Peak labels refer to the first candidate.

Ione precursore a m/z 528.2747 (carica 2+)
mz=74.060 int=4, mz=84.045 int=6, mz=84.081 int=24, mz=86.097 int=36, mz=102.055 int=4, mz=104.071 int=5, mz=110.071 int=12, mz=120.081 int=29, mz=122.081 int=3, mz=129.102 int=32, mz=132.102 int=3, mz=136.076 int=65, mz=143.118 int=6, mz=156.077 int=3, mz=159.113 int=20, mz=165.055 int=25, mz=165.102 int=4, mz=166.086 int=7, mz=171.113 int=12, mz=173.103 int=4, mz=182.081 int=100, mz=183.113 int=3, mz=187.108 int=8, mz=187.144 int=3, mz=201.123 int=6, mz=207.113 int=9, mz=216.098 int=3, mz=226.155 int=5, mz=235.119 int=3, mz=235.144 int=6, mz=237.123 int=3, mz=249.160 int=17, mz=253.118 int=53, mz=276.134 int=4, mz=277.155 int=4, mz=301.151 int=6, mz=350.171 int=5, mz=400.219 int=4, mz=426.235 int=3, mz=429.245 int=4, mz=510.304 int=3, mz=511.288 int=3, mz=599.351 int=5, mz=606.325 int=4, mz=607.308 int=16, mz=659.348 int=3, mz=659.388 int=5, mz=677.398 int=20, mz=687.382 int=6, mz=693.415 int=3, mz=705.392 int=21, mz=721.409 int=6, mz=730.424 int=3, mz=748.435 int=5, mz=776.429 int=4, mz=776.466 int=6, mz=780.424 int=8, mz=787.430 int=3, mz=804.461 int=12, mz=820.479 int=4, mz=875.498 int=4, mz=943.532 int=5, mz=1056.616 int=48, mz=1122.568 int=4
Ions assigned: 182.081 y1, 136.076 Y immonium, 253.118 y2, 84.081 K-NH3 immonium, 159.113 a2, 607.308 y5, 187.108 b2, 84.045 E-H2O immonium, 350.171 b3, 102.055 E immonium, 426.235 PKEA internal
Peptide: SVYVPKEAY - high
Modified residues: none | Elemental formula: C50H74N10O15 | Theoretical neutral mass: 1054.5335 Da | Matched intensity: 41% | Bonds covered: 5 of 8 | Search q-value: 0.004 | Protein match: Serine/threonine-protein kinase MRCK alpha (CDC42BPA, Q5VT25) | Species: Homo sapiens | Measured neutral mass: 1054.535 Da | Residues the ladder does not order: S1-V2, P5-E7

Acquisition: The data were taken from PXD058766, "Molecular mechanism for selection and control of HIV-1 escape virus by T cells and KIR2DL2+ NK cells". Organisms in this study: Homo sapiens and Human immunodeficiency virus 1. Sample conditions: strain: CD4.221-C*12:02; material: B lymphoblastoid cells; treatment: HIV-1 NL4-3 PolV472A infection; genotype: virus Pol V472A mutant; time: 3 days post infection; extract: HLA class I peptides (W6/32 immunoprecipitation); fraction: odd fraction pool. The peptides were analyzed without enzymatic digestion. Mass spectrometer: Q Exactive HF.